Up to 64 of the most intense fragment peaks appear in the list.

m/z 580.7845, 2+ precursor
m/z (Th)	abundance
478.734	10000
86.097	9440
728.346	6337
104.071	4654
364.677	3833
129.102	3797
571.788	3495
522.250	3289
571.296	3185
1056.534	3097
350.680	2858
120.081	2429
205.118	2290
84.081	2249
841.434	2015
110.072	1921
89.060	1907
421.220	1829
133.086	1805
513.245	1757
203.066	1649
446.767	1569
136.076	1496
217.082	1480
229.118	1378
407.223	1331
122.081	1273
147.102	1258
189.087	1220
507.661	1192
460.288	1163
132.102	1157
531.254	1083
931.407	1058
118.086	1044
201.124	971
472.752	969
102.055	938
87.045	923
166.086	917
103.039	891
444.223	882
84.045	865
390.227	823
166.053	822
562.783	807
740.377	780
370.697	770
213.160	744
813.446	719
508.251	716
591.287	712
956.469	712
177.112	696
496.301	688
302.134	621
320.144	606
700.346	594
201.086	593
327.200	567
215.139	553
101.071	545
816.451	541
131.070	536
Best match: SEARFHIDSV
Estimated confidence: 90%
Mass error: -6.7 ppm
Matched intensity: 56%
Bonds covered: 7 of 9
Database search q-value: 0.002
Species: Homo sapiens
Measured neutral mass: 1159.554 Da
Stretches of unproven order: S1-E2, A3-R4
Fragment matches: b8^2 at 478.734 | Imm-L/I at 86.097 | b6 at 728.346 | b6^2 at 364.677 | precursor-H2O^2 at 571.788 | b9^2 at 522.250 | Imm-F at 120.081 | y2 at 205.118 | b7 at 841.434 | Imm-H at 110.072 | b7^2 at 421.220 | b9-H2O^2 at 513.245 | int(DS) at 203.066 | b2 at 217.082 | int(ID) at 229.118 | a2 at 189.087 | y1 at 118.086 | int(ID-CO) at 201.124 | y8^2 at 472.752 | Imm-E at 102.055 | b4 at 444.223 | Imm-E-H2O at 84.045 | b5 at 591.287 | b8 at 956.469 | y3-H2O at 302.134 | y3 at 320.144 | int(EA) at 201.086

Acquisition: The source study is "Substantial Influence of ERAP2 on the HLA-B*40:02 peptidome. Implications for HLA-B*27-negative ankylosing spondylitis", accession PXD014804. The biological source of the sample is Homo sapiens. Conditions of this sample: strain: HMy2.C1R transfected with HLA-B*40:02; material: B lymphoblastoid cells; extract: HLA class I-bound peptides (W6/32 immunoaffinity, acid elution). No protease step here; the peptides were measured undigested. Tandem mass spectra were obtained on Q Exactive by means of HCD fragmentation.